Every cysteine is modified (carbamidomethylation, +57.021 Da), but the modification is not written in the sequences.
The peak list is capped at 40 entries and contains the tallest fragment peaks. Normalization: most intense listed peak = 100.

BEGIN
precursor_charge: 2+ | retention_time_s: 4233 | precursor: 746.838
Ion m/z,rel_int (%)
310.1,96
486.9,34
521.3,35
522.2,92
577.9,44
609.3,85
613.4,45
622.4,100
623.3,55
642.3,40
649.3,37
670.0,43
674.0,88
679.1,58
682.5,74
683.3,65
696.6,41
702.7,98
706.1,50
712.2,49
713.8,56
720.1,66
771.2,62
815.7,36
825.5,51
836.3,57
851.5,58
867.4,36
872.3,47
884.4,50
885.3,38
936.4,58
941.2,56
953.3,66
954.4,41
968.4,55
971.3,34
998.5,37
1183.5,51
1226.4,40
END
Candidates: {"[+42.0106]-SHNNFELSPDYK": "firm"}
Elemental formula: C66H93N17O23
Calculated monoisotopic mass: 1491.6630 Da
Backbone bonds with an ion: 7 of 11
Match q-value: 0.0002
Source protein: Uncharacterized amino-acid permease C460.01c (SPBC460.01c, B5BP45)
Species: Schizosaccharomyces pombe
Neutral mass: 1491.661 Da
Annotation: y2 310.1, y4 522.2, y5 609.3, y11++ 682.5, b6 771.2, y7 851.5, b10 1183.5, b7 884.4, b5 642.3, y8 998.5, b8 971.3

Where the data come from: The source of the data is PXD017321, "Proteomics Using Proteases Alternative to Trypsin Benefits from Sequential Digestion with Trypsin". Taxon: Schizosaccharomyces pombe OY26. Conditions of this sample: strain: oy26; material: whole cell lysate; extract: in-gel digest with AspN. Proteolysis was carried out with Asp-N. Instrument and fragmentation method: LTQ Orbitrap Elite, CID. Fragment masses are of low resolution, good to about 0.5 m/z.